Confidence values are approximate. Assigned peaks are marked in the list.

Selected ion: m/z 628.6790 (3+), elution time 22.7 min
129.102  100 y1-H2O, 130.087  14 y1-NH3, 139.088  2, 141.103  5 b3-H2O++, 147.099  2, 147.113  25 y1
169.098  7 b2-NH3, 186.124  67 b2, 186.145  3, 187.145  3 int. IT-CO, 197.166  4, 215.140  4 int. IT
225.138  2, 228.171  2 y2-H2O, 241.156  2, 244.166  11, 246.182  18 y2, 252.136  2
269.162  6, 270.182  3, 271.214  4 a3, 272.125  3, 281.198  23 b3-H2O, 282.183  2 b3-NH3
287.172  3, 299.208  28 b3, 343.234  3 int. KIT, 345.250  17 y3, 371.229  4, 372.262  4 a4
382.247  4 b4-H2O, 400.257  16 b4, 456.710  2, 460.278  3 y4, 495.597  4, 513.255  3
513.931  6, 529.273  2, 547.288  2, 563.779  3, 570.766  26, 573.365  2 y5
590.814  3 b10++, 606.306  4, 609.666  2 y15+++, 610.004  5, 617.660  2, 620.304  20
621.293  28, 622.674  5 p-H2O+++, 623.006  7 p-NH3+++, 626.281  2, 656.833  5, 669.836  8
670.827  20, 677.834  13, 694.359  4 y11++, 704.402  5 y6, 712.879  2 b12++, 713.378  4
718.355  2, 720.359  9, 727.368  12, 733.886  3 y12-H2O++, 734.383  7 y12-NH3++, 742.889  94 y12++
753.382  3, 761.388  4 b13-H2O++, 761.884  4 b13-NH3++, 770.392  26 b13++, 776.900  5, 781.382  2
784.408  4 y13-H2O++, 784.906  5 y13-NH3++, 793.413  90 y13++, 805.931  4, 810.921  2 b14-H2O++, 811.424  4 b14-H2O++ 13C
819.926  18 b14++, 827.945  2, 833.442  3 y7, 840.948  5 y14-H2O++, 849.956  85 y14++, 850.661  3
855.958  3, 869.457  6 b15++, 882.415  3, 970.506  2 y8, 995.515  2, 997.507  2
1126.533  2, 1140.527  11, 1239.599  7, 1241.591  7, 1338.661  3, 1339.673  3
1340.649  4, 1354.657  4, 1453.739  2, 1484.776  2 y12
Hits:
1. GKITPFNRHEMLDVVK (99%)
Chemical formula: C84H138N24O23S
Theoretical neutral mass: 1883.0087 Da
Precursor mass error: +3.4 ppm
Explained intensity: 71%
Bonds covered: 13 of 15
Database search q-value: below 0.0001
Protein: succinate dehydrogenase (Celly_1407, F0RHX0)
Protein's organism: Cellulophaga lytica
Observed mass: 1883.015 Da

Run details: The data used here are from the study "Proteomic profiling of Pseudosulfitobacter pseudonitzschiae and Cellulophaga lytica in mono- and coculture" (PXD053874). The study covers Cellulophaga lytica and Pseudosulfitobacter pseudonitzschiae. The sample: material: cells from agar colonies; medium: RMAR agar (1.2% agar). Digestion of the proteins employed trypsin. The spectra come from Orbitrap Exploris 480, and fragmentation was by HCD.